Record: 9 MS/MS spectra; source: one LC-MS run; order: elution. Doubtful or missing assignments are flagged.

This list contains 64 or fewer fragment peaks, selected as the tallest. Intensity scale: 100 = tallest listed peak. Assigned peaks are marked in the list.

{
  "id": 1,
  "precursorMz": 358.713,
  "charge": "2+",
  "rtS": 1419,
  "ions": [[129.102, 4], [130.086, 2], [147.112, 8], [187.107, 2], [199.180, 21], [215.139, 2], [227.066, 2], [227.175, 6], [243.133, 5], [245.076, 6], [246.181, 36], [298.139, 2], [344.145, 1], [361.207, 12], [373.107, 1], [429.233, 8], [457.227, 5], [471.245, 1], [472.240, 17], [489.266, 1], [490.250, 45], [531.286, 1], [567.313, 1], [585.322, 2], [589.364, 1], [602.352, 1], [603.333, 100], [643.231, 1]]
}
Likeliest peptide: none found

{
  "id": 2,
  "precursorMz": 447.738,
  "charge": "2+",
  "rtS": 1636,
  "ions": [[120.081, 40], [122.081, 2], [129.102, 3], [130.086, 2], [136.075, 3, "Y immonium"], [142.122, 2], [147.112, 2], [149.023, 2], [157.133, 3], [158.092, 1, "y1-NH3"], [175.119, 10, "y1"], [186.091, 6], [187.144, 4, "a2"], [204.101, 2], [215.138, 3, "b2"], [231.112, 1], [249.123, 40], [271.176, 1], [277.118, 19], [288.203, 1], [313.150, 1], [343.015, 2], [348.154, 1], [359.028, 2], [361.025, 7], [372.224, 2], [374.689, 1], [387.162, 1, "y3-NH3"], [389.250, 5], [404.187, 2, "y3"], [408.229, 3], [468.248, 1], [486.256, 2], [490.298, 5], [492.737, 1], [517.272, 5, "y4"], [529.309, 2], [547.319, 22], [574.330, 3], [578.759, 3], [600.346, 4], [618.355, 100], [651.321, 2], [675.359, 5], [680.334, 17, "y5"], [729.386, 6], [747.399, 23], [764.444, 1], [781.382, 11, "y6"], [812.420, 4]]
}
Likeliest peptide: ITYLNDR 85%
Modified residues: none | Monoisotopic mass: 893.4607 Da | Bond coverage: 5 of 6 | Protein's organism: Staphylococcus aureus

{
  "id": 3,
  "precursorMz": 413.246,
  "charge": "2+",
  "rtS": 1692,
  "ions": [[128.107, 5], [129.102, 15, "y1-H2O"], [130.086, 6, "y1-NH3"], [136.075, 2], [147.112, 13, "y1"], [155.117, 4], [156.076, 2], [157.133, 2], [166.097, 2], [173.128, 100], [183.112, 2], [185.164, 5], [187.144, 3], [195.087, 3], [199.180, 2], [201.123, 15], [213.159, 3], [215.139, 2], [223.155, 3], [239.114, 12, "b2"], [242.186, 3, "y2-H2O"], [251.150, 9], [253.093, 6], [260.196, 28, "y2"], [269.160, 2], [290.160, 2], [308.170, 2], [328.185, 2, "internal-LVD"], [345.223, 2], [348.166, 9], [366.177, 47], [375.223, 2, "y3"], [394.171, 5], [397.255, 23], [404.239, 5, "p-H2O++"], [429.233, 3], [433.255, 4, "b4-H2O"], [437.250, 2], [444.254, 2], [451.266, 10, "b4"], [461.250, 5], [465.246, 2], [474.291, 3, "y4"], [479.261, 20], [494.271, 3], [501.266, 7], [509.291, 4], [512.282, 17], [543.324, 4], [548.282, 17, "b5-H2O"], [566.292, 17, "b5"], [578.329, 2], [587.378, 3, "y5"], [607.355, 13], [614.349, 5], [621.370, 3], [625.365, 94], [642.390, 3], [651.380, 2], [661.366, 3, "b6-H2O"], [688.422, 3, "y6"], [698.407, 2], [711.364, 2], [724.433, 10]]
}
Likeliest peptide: HTLVDLK 95%
Modified residues: none | Monoisotopic mass: 824.4756 Da | Bond coverage: 6 of 6
Further peaks fit a co-eluting peptide: TVLDHLK (2+), giving 201.123: b2; 397.255: y3; 429.233: b4; 512.282: y4; 625.365: y5; 724.433: y6

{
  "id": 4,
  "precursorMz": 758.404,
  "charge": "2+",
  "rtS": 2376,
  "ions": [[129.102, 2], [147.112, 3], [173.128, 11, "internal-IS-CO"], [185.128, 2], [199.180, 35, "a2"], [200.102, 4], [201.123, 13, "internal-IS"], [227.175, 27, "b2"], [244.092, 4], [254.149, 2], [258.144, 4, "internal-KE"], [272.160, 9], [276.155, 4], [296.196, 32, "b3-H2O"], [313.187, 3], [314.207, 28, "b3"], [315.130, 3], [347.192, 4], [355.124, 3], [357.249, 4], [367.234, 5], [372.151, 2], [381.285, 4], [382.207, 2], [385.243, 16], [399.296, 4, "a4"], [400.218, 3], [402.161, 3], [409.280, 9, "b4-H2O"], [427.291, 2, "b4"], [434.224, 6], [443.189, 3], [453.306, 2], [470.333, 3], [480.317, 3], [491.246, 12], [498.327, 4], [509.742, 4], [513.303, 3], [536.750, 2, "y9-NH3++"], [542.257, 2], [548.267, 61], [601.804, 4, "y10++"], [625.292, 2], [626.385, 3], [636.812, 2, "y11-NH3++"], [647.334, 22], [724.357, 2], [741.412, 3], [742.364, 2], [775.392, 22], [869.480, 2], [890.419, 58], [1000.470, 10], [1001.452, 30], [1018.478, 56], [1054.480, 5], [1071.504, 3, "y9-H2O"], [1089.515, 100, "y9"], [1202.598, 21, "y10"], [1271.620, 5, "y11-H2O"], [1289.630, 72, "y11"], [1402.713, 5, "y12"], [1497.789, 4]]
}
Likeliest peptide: IISLYELDKEGHV 65%

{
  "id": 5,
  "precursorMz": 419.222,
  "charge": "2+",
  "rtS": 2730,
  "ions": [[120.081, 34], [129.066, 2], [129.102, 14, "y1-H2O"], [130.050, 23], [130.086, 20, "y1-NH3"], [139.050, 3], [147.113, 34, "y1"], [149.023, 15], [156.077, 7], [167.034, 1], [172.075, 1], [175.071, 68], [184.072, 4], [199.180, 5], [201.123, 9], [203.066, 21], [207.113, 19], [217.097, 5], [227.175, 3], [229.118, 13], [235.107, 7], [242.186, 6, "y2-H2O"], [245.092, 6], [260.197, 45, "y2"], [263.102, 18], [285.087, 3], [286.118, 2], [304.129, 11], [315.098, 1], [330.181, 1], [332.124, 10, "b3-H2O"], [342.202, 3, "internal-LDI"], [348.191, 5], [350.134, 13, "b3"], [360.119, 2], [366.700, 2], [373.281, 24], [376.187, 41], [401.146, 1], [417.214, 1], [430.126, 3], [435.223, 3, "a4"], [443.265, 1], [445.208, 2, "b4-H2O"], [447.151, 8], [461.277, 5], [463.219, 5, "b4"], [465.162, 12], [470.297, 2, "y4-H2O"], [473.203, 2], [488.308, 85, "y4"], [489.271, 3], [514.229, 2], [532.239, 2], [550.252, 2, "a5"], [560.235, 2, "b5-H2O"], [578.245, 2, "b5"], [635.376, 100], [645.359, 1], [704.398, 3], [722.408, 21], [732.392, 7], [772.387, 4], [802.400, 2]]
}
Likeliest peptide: GYELDIK 30%; or EGYIDIK 15%

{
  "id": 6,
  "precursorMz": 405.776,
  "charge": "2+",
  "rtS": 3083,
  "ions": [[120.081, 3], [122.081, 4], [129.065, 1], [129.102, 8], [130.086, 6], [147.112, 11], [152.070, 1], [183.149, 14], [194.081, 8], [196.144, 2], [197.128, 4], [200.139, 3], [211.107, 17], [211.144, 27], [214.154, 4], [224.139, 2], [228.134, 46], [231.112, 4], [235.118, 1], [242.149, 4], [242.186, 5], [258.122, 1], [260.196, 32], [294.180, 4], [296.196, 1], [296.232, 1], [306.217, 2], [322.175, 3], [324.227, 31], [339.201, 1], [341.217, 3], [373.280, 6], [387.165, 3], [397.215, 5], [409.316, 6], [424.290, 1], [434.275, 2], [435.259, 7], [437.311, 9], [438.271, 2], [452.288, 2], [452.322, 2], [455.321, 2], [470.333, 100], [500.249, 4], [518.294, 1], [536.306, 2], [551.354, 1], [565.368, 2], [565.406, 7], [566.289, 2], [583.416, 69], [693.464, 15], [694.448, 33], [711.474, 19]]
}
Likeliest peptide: no peptide assigned

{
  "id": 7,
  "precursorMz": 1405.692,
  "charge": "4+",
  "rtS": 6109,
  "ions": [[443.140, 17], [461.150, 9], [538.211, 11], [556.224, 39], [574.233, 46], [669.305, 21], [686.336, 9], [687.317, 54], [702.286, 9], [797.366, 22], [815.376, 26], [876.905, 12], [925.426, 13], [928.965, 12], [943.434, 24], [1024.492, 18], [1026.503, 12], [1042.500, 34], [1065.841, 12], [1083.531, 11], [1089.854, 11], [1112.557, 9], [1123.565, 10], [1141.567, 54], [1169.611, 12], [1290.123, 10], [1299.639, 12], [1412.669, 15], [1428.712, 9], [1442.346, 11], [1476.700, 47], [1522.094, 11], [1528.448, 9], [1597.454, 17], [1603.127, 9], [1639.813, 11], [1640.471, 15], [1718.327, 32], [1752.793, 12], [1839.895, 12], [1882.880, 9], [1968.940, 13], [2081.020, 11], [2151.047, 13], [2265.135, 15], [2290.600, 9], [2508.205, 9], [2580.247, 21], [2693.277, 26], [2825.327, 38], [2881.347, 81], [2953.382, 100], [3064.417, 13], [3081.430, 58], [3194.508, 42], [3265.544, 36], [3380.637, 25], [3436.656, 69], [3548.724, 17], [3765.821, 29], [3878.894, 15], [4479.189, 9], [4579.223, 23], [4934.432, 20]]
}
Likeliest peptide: not identified

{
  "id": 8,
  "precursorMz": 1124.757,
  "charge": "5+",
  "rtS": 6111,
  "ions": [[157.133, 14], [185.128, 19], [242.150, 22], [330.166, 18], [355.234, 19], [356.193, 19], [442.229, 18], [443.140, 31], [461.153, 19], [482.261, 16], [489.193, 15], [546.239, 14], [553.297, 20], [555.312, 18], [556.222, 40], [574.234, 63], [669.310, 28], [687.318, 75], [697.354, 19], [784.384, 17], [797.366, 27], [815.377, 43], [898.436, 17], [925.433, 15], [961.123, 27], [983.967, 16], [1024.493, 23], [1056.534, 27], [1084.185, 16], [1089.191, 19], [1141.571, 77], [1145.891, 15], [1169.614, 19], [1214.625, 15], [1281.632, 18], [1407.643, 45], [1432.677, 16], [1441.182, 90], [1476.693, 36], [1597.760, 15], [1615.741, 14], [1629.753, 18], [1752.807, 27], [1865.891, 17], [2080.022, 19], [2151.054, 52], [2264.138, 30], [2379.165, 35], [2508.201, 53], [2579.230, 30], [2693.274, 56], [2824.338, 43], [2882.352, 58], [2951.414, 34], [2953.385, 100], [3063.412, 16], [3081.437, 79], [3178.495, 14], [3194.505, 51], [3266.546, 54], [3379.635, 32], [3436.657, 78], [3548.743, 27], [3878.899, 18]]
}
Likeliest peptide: no confident match

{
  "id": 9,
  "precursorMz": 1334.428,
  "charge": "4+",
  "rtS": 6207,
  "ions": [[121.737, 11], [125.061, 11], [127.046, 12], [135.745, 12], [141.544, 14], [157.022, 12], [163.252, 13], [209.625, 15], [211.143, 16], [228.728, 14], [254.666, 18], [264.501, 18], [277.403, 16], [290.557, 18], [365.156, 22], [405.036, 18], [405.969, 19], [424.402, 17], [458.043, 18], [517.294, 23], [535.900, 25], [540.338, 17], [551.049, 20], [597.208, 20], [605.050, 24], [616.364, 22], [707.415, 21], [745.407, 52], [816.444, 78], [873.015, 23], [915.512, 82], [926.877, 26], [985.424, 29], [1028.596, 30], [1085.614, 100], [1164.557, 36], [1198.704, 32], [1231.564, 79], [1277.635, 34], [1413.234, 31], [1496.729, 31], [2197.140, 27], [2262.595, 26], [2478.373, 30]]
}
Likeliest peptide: no reliable match

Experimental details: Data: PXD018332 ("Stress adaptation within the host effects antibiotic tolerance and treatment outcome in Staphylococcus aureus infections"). Species sampled: Staphylococcus aureus. The study asks how host-mediated stress (acidic pH, neutrophils, murine abscesses) and antibiotic treatment promote antibiotic-tolerant persisters in Staphylococcus aureus. Proteomics of insoluble protein fractions was used to link protein aggregation with dormancy and regrowth. Insoluble protein fraction digested with trypsin by microwave-assisted digestion (60°C, 30 min), dried, dissolved in 0.1% formic acid; nanoAcquity UPLC coupled to Q Exactive, HCD fragmentation. Conditions of this sample: extract: insoluble protein fraction, trypsin digest. Protease for the digest: trypsin. Instrument | Q Exactive.